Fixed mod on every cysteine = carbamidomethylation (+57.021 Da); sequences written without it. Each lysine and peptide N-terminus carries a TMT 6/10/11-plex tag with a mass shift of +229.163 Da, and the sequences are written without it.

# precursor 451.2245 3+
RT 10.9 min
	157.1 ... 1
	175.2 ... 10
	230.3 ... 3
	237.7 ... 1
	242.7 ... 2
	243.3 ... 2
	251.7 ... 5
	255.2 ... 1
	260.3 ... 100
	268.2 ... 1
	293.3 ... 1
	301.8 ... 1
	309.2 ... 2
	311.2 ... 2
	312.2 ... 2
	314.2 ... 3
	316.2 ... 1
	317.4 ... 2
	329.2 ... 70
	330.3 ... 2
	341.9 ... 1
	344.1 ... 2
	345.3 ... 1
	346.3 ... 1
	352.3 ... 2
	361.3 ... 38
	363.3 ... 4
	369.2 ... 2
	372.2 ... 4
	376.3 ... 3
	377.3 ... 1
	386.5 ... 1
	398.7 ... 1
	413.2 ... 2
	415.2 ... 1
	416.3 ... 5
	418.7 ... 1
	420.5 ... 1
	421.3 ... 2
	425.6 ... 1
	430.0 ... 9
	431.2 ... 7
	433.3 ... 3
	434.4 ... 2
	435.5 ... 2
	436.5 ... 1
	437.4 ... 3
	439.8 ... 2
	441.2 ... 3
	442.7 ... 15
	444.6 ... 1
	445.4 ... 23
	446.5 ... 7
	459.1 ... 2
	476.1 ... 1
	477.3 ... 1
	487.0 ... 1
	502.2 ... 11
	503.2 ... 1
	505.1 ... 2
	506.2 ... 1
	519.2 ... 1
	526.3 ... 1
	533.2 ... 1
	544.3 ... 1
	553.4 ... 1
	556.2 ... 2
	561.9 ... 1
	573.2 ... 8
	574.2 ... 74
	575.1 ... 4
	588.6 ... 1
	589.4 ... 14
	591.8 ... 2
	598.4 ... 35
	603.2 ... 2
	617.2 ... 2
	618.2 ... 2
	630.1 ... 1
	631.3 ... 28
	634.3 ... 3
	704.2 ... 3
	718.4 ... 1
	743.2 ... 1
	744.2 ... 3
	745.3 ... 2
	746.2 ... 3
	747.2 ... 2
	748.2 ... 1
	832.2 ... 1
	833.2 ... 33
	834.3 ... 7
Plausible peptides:
- NSAESDGMRR [99%]
Modified residues: only the fixed ones
Formula: C49[13C]4H91N18[15N]O20S
Calculated mass: 1350.6513 Da
Bonds covered: 5 of 9
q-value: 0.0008
Protein match: Xaa-Pro aminopeptidase 1 (Xpnpep1, Q6P1B1)
Measured neutral mass: 1350.652 Da
Annotated peaks:
- y1+ +R, 175.2
- y4++ +GMR, 260.3
- y5+ +D, 634.3
- y6++ +S, 361.3
- b1+ +N, 344.1
- b4+ +SAE, 631.3
- b6+ +SD, 833.2
- b9++ +GMR, 589.4
- y2-NH3+, 314.2
- b2-H2O+, 413.2
- b3+ or y4-NH3+, 502.2
- b6+ isotope, 834.3

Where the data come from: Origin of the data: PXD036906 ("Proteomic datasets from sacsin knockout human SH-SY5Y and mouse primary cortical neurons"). The biological source of the sample is Mus musculus. The digesting enzyme was trypsin. The peptide ions were fragmented by CID. The fragment scans are low resolution (about ±0.5 m/z).